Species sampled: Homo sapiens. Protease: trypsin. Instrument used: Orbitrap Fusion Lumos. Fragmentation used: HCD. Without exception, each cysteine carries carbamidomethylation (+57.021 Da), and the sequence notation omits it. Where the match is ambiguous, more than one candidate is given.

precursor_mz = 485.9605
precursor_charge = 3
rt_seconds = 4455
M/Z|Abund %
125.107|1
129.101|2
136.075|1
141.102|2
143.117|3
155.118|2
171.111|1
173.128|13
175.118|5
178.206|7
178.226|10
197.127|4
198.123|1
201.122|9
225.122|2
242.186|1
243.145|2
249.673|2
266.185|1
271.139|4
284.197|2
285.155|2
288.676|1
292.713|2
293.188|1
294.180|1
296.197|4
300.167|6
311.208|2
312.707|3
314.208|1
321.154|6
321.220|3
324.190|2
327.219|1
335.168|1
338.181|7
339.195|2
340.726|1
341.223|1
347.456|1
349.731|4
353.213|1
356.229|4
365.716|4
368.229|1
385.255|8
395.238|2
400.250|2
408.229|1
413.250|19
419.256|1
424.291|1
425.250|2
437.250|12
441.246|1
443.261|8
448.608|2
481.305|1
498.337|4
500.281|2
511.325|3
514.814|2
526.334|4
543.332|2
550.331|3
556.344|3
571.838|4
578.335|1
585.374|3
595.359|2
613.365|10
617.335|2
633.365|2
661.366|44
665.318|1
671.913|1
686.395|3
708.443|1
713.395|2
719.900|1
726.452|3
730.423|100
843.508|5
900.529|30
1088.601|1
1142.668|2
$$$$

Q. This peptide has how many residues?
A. 11 residues.

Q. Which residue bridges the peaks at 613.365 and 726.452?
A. A gap of 113.087 fits leucine or isoleucine (L/I), residue mass 113.084.

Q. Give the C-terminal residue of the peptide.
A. R = arginine.

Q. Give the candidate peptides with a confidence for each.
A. KLKNELLEAK[+114.0429]R
Match confidence: high

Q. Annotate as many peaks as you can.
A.
* 175.118 = y1
* 242.186 = b2
* 300.167 = y4-H2O(2+)
* 356.229 = internal LKN
* 365.716 = y5(2+)
* 413.250 = y6-H2O(2+)
* 443.261 = y10(3+)
* 585.374 = a5
* 595.359 = b5-H2O
* 613.365 = b5
* 617.335 = y4
* 708.443 = b6-H2O
* 713.395 = y5-NH3
* 726.452 = b6
* 730.423 = y5
* 843.508 = y6